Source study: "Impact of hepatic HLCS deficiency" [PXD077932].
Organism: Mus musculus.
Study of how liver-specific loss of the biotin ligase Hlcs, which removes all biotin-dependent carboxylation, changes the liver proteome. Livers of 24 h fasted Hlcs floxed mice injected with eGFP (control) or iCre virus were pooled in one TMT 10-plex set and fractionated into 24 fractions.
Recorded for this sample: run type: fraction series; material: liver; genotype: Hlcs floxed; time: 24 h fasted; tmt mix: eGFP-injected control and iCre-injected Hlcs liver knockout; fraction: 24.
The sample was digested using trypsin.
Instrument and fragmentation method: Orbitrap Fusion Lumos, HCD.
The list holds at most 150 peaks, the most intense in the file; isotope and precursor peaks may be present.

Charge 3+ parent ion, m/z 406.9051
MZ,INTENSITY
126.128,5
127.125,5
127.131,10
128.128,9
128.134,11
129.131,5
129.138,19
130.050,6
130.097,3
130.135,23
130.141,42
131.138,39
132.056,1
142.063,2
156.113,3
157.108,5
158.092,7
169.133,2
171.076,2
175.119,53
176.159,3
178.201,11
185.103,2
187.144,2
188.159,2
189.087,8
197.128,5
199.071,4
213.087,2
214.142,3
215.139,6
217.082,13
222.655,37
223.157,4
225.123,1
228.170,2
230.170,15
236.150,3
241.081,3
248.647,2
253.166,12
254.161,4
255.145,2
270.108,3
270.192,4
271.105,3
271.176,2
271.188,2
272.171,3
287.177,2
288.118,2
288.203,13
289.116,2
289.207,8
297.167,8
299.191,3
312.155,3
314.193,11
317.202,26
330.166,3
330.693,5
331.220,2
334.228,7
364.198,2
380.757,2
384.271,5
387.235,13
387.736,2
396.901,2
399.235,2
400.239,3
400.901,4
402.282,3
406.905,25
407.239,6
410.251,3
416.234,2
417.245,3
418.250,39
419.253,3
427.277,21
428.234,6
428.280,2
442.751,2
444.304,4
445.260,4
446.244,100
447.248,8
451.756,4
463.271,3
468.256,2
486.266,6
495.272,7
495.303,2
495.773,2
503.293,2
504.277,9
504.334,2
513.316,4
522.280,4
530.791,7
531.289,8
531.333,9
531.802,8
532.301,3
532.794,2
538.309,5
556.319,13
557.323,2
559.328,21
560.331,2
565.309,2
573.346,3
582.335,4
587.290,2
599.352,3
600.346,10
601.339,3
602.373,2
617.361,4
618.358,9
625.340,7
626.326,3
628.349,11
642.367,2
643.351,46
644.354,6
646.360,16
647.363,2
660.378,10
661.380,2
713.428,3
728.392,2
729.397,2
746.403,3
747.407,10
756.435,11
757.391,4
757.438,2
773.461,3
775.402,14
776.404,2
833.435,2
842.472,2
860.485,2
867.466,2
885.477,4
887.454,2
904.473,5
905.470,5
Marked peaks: y1 at 175.119 | y2 at 331.220 | y3 at 444.304 | y3^2 at 222.655 | y4 at 573.346 | y4^2 at 287.177 | y5 at 660.378 | y5^2 at 330.693 | y6 at 773.461 | y6^2 at 387.235 | y7^2 at 451.756 | b1 at 317.202 | b2 at 446.244 | b3 at 559.328 | b4 at 646.360 | b5 at 775.402 | y1-18 at 157.108 | y1-17 at 158.092 | y2-17 at 314.193 | y3-17 at 427.277 | y3-17^2 at 214.142 | y4-17 at 556.319 | y5-18 at 642.367 | y5-17 at 643.351 | y6-17 at 756.435 | y7-17 at 885.477 | y7-18^2 at 442.751 | b2-18 at 428.234 | b4-18 at 628.349 | b5-18 at 757.391 | a2 at 418.250 | a3 at 531.333 | a5 at 747.407 | precursor-18^3 at 400.901 | precursor^3 at 406.905 | internal SE-28 at 189.087 | internal SE-18 at 199.071 | internal SE at 217.082 | internal LR at 270.192 | internal EIS-18 at 312.155 | internal EIS at 330.166 | internal ELR at 399.235 | internal SELR at 486.266 | cleaved tag at 230.170 | reporter ion at 126.128 | reporter ion at 127.125 | reporter ion at 127.131 | reporter ion at 128.128 | reporter ion at 128.134 | reporter ion at 129.131 | reporter ion at 129.138 | reporter ion at 130.135 | reporter ion at 130.141 | reporter ion at 131.138 | y3^2+i at 223.157 | y6^2+i at 387.736 | precursor^3+i at 407.239 | a2+i at 419.253 | y3-17+i at 428.280 | b2+i at 447.248 | y4-17+i at 557.323 | b3+i at 560.331 | y5-17+i at 644.354 | b4+i at 647.363 | y5+i at 661.380 | y6-17+i at 757.438 | b5+i at 776.404
Putative IDs:
* (+229.16)-SEISELRR, 99%
Formula: C48[13C]4H92N15[15N]O17
Calculated monoisotopic mass: 1217.6931 Da
Explained intensity: 72%
Bonds covered: 7 of 7
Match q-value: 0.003
Precursor neutral mass: 1217.693 Da
Order not shown by the fragments: none